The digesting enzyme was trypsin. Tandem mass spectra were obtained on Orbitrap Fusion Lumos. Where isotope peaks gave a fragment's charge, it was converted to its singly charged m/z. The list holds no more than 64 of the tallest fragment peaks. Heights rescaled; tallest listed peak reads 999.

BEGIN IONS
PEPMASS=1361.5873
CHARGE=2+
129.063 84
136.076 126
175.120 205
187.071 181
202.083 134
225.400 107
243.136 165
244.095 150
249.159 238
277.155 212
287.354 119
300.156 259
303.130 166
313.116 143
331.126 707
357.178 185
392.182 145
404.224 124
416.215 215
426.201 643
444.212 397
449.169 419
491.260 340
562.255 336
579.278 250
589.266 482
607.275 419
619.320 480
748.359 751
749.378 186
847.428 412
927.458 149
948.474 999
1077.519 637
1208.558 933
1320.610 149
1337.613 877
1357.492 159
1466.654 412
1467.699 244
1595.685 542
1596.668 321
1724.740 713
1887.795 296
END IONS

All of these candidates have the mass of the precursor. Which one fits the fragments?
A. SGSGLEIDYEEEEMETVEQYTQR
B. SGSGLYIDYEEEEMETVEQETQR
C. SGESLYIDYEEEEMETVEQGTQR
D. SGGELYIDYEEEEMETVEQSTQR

SGGELYIDYEEEEMETVEQSTQR, option D.

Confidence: secure, 99%
Assignments: 948.47 y8+, 1208.56 y10+, 1337.61 y11+, 748.36 y6+, 1724.74 y14+, 331.13 b4+, 426.20 b5-H2O+, 1077.52 y9+, 1595.69 y13+, 589.27 b6-H2O+, 619.32 y5+, 607.28 b6+, 1466.65 y12+, 847.43 y7+, 444.21 b5+, 491.26 y4+, 1887.80 y15+, 300.16 int. GEL, 579.28 a6+, 249.16 int. LY-CO, 416.22 a5+, 277.16 int. LY, 175.12 y1+, 357.18 int. VEQ, 187.07 int. GE, 303.13 a4+, 243.14 int. EL, 244.10 int. GGE, 392.18 int. YID, 313.12 b4-H2O+, 202.08 b3+, 136.08 Y immonium, 404.22 y3+